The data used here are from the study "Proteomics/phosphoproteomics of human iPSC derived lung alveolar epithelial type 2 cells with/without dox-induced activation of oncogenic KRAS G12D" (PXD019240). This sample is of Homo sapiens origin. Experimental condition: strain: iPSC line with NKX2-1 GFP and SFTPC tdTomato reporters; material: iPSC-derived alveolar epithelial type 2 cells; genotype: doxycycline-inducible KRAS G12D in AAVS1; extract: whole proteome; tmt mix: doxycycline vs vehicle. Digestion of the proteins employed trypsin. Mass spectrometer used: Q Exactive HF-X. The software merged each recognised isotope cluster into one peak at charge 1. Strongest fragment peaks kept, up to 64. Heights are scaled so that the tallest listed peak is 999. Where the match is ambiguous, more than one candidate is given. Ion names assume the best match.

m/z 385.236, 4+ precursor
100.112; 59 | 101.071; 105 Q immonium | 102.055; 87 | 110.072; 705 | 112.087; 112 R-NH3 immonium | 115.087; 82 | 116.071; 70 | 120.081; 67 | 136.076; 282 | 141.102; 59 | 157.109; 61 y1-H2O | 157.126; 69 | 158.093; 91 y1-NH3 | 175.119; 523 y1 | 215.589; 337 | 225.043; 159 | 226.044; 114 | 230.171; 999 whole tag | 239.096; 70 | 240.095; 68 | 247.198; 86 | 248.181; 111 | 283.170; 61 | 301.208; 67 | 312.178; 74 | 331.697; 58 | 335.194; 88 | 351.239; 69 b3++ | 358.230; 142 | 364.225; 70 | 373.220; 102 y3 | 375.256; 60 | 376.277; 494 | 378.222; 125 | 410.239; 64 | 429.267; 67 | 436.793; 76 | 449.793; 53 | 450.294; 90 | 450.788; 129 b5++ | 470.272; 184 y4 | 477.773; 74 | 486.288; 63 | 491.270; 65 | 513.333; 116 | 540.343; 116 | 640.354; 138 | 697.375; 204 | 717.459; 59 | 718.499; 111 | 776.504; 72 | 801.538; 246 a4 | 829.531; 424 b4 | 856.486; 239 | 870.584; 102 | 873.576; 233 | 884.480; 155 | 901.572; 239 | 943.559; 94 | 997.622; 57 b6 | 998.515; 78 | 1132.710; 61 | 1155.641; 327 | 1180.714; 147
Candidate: [+229.1629]-K[+229.1629]GGQAPAPPTR (confidence 99%)
Calculated mass: 1536.9142 Da; Intensity explained: 32%; Backbone bonds with an ion: 7 of 10; Protein match: Scinderin (SCIN, Q9Y6U3); Protein's organism: Homo sapiens; Precursor neutral mass: 1536.915 Da